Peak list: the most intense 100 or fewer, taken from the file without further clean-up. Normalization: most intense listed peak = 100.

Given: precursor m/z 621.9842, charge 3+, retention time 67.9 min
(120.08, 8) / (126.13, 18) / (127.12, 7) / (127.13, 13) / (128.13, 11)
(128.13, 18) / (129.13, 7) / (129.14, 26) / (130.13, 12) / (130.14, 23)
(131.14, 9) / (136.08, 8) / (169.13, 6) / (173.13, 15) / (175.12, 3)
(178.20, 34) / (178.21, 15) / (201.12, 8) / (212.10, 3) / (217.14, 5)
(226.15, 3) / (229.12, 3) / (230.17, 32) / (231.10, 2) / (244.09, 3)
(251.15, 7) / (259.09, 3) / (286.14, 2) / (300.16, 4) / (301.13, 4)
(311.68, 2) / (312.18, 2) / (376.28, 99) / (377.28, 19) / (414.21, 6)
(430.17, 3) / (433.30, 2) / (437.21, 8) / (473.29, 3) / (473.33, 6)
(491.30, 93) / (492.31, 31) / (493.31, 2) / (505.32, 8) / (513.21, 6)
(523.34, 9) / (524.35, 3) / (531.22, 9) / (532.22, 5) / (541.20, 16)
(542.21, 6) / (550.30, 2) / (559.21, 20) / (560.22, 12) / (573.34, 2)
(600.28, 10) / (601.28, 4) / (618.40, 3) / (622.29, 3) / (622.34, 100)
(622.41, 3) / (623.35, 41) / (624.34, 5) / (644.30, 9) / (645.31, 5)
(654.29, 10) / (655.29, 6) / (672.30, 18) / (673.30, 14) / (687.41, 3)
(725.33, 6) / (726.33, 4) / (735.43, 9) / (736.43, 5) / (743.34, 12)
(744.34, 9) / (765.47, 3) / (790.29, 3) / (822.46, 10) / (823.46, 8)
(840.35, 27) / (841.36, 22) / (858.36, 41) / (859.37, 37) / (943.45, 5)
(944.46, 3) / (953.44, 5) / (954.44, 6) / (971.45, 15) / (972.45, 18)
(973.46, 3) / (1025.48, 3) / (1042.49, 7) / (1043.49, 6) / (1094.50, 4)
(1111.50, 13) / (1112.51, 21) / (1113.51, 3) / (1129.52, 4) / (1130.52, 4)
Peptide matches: {"EEYHLADLASLMDK(tmt)": 0.99}
Modified residues: a TMT 6/10/11-plex tag on K14
Chemical formula: C79[13C]4H131N18[15N]O27S
Calculated monoisotopic mass: 1862.9287 Da
Mass error: +1.1 ppm
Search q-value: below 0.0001
Observed mass: 1862.931 Da
Stretches of unproven order: Y3-H4
Peaks accounted for: reporter 126.13, reporter 127.12, reporter 127.13, reporter 128.13, reporter 128.13, reporter 129.13, reporter 129.14, reporter 130.13, reporter 130.14, reporter 131.14, immonium Y 136.08, int(SL-CO) 173.13, int(SL) 201.12, int(DL) 229.12, cleaved tag 230.17, a2 231.10, int(HL) 251.15, b2 259.09, int(LAD) 300.16, int(YH) 301.13, y3++ 311.68, y1 376.28, y1 isotope 377.28, int(YHL) 414.21, int(EYH) 430.17, int(HLAD) 437.21, y2-H2O 473.29, y2 491.30, y2 isotope 492.31, y2 2nd isotope 493.31, a4 531.22, a4 isotope 532.22, b4-H2O 541.20, b4-H2O isotope 542.21, b4 559.21, b4 isotope 560.22, a5 644.30, a5 isotope 645.31, b5-H2O 654.29, b5-H2O isotope 655.29, b5 672.30, b5 isotope 673.30, b6-H2O 725.33, b6-H2O isotope 726.33, y4 735.43, y4 isotope 736.43, b6 743.34, b6 isotope 744.34, y5 822.46, y5 isotope 823.46, b7-H2O 840.35, b7-H2O isotope 841.36, b7 858.36, b7 isotope 859.37, a8 943.45, a8 isotope 944.46, b8-H2O 953.44, b8 971.45, b8 isotope 972.45, b8 2nd isotope 973.46, b9 1042.49, b9 isotope 1043.49, b10-H2O 1111.50, b10 1129.52, b10 isotope 1130.52

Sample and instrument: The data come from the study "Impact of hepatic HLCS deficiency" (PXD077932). organism=Mus musculus. The sample: run type: fraction series; material: liver; genotype: Hlcs floxed; time: 24 h fasted; tmt mix: eGFP-injected control and iCre-injected Hlcs liver knockout; fraction: 14. The protein sample was treated with trypsin for digestion. The peptide ions were fragmented by HCD; the mass spectrometer was Orbitrap Fusion Lumos.